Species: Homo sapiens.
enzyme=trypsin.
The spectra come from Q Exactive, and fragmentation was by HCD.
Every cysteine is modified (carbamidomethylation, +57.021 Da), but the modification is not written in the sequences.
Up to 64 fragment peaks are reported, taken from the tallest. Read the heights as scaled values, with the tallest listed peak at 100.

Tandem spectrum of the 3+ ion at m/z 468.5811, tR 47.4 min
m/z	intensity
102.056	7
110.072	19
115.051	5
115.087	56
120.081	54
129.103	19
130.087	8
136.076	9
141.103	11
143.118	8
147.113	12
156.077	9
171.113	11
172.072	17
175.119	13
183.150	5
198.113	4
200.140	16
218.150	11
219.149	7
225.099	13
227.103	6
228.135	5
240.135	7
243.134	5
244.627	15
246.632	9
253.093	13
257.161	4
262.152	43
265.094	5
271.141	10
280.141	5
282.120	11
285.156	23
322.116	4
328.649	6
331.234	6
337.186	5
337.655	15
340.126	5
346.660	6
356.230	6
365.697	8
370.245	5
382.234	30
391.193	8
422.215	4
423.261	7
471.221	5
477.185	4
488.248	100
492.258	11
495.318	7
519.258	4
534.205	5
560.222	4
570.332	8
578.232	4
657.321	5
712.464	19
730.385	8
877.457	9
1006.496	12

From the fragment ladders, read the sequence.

With a charge of 3+, the precursor at m/z 468.5811 amounts to 1402.721 Da as a neutral molecule.

y ladder (C-terminus first), start = water + proton (19.018):
y1 175.119: +156.101 = R
y2 262.152: +87.033 = S
y3 391.193: +129.041 = E
y4 488.248: +97.055 = P
y? 730.385: +242.137 = a gap that fits E + L/I, or K + N (order open)
y? 877.457: +147.072 = F
y? 1006.496: +129.039 = E
MH+ minus the last y ion: 397.23 = a gap, not read here

b ions in order from the N-terminus, measured from a proton (1.007):
b2 171.113: +170.106 = a gap that fits A + V, or G + L/I (order open)
b3 285.156: +114.043 = N

Given the precursor mass, the b ion at 285.156 and the y ion at 1006.496 break bonds that are 113.08 apart: L/I

The steps fix <gap 170.106>NLEF<gap 242.137>PESR, where a mass stands for residues that they leave open. Any L could be I.

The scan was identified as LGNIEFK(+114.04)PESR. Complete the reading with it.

Gap 170.106 -> LG (170.106)
Gap 242.137 -> K(+114.04) (242.138)
Its calculated mass is 1402.720 Da, and the precursor gives 1402.721.

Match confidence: near certain
Assignments: 175.119 y1; 262.152 y2; 391.193 y3; 488.248 y4; 244.627 y4^2+; 730.385 y5; 365.697 y5^2+; 877.457 y6; 1006.496 y7; 171.113 b2; 285.156 b3; 471.221 y4-NH3; 657.321 b6-NH3; 143.118 a2; 257.161 a3; 172.072 GN internal; 200.140 NI-CO internal; 227.103 PE internal; 228.135 NI internal; 243.134 IE internal; 519.258 EFK(+114.04) internal; 102.056 imm E; 120.081 imm F